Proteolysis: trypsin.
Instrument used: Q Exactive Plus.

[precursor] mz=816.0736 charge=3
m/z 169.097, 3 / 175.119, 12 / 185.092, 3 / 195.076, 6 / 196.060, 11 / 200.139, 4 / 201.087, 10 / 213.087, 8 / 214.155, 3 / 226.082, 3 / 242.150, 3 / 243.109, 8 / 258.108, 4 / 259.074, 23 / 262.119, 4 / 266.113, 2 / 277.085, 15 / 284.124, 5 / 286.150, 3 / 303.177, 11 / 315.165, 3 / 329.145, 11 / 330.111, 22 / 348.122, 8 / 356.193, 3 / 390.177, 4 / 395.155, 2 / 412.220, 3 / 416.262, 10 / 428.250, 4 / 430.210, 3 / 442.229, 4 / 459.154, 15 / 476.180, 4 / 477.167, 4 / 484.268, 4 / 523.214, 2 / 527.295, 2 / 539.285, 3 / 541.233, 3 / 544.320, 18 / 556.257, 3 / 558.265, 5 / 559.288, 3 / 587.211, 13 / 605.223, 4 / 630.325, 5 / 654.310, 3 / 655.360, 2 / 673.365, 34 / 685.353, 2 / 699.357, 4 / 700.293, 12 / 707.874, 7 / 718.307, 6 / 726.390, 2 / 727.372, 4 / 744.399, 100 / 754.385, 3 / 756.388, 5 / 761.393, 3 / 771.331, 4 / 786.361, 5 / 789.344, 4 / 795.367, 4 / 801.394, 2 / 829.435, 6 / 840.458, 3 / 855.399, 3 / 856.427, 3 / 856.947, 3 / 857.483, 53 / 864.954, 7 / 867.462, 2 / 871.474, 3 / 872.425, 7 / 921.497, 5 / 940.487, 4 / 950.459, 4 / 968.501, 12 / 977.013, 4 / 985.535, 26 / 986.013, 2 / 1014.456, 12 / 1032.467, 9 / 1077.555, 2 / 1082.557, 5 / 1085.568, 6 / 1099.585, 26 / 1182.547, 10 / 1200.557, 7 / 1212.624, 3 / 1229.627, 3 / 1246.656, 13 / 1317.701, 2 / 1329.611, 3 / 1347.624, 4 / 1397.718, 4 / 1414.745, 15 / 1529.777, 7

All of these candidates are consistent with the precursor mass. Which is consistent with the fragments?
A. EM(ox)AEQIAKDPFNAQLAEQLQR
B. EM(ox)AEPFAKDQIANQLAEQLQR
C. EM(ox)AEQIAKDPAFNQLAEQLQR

Choice C, EM(ox)AEQIAKDPAFNQLAEQLQR.

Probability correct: 0.99
Ions assigned: y1 at 175.119, y2 at 303.177, y3 at 416.262, y4 at 544.320, y5 at 673.365, y6 at 744.399, y7 at 857.483, y8 at 985.535, y9 at 1099.585, y10 at 1246.656, y11 at 1317.701, y12 at 1414.745, y12++ at 707.874, y13 at 1529.777, y14++ at 829.435, y15++ at 864.954, y16++ at 921.497, y19++ at 1085.568, b2 at 277.085, b3 at 348.122, b4 at 477.167, b5 at 605.223, b6 at 718.307, b7 at 789.344, b9 at 1032.467, b11 at 1200.557, b12 at 1347.624, b14++ at 795.367, y2-NH3 at 286.150, y4-NH3 at 527.295, y6-H2O at 726.390, y6-NH3 at 727.372, y7-NH3 at 840.458, y8-H2O++ at 484.268, y9-NH3 at 1082.557, y10-NH3 at 1229.627, y12-NH3 at 1397.718, y12-NH3++ at 699.357, y13-H2O++ at 756.388, y17-NH3++ at 977.013, b2-CH4SO at 213.087, b2-H2O at 259.074, b3-CH4SO at 284.124, b3-H2O at 330.111, b4-H2O at 459.154, b5-H2O at 587.211, b6-CH4SO at 654.310, b6-H2O at 700.293, b7-H2O at 771.331, b9-H2O at 1014.456, b10-H2O++ at 556.257, b11-H2O at 1182.547, b12-H2O at 1329.611, b14-H2O++ at 786.361, PA internal at 169.097, AK internal at 200.139, AE internal at 201.087, QI-CO internal at 214.155, QI internal at 242.150, NQ internal at 243.109, EQ internal at 258.108, FN internal at 262.119, AKD internal at 315.165, AEQ internal at 329.145, NQL internal at 356.193, FNQ internal at 390.177, AKDP internal at 412.220, IAKD internal at 428.250, PAFN internal at 430.210, AEQI internal at 442.229, M(ox)AEQ internal at 476.180, PAFNQ internal at 558.265